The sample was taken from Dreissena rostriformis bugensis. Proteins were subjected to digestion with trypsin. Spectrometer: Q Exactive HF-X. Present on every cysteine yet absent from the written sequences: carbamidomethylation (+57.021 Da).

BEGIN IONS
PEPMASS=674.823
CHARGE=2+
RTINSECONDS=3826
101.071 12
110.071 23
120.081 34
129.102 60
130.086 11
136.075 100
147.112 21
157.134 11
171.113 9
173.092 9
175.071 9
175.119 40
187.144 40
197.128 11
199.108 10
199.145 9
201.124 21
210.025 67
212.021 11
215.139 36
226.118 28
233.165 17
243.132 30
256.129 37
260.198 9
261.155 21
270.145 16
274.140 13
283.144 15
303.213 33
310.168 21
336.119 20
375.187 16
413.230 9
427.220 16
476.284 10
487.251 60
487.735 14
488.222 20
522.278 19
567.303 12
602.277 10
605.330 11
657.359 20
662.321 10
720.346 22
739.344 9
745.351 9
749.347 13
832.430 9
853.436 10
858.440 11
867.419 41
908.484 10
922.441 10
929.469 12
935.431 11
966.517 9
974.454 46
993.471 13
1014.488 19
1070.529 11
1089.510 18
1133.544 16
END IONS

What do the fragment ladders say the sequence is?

The precursor at m/z 674.823 with charge 2+ has a neutral mass of 1347.631 Da.

y series, C-terminal end first, starting from the mass of water plus a proton (19.018):
y1 147.112: +128.094 = K
y2 261.155: +114.043 = N
y4 487.251: +226.096 = possibly E + P
y5 602.277: +115.026 = D
y6 749.347: +147.070 = F
y8 974.454: +225.107 = possibly P + Q
The gap from the last y ion to the whole peptide (MH+) is 374.18, which corresponds to a gap that this step does not resolve

b series from the N-terminal end, starting value H+ (1.007):
b2 175.071: +174.064 = tentatively S + S
b3 274.140: +99.069 = V
b4 375.187: +101.047 = T

These steps get as far as {174.064}VT{225.107}FD{226.096}NK, leaving the gaps open.

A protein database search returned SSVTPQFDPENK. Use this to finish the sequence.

174.064: SS, 174.064 by calculation
225.107: PQ, 225.111 by calculation
226.096: PE, 226.095 by calculation
Its calculated mass is 1347.631 Da, and the precursor gives 1347.631.

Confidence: 0.99
Annotated peaks: 101.07 [Q immonium], 120.08 [F immonium], 129.10 [y1-H2O], 130.09 [y1-NH3], 147.11 [y1], 175.07 [b2], 256.13 [b3-H2O], 261.16 [y2], 274.14 [b3], 375.19 [b4], 487.25 [y4], 487.74 [y8^2+], 602.28 [y5], 749.35 [y6], 974.45 [y8]